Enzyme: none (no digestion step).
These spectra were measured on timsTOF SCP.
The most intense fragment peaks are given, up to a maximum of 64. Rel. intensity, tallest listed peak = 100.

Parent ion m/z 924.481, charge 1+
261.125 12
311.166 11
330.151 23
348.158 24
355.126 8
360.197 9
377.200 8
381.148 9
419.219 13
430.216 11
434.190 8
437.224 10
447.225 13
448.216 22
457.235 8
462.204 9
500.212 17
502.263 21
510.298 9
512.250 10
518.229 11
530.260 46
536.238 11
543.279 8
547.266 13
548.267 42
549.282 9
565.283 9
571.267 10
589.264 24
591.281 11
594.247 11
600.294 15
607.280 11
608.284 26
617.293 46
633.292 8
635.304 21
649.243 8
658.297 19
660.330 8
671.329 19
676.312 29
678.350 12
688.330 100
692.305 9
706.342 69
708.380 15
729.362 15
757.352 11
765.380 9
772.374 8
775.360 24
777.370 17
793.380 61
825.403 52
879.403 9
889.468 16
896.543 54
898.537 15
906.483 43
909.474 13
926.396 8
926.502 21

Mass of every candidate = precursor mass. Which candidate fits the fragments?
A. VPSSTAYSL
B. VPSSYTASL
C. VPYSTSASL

C; VPYSTSASL. Per candidate, the matched b and y ions number 4 for A, 4 for B and 9 for C.

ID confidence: very high
Fragment matches: 688.330 is b7-H2O, 706.342 is b7, 793.380 is b8, 825.403 is y8, 530.260 is b5-H2O, 617.293 is b6-H2O, 548.267 is b5, 348.158 is internal-PYS, 775.360 is b8-H2O, 330.151 is internal-PYS-H2O, 635.304 is b6, 447.225 is b4, 547.266 is y6-H2O, 678.350 is a7, 261.125 is internal-PY, 607.280 is internal-PYSTSA, 536.238 is internal-PYSTS, 565.283 is y6, 765.380 is a8, 360.197 is b3, 377.200 is y4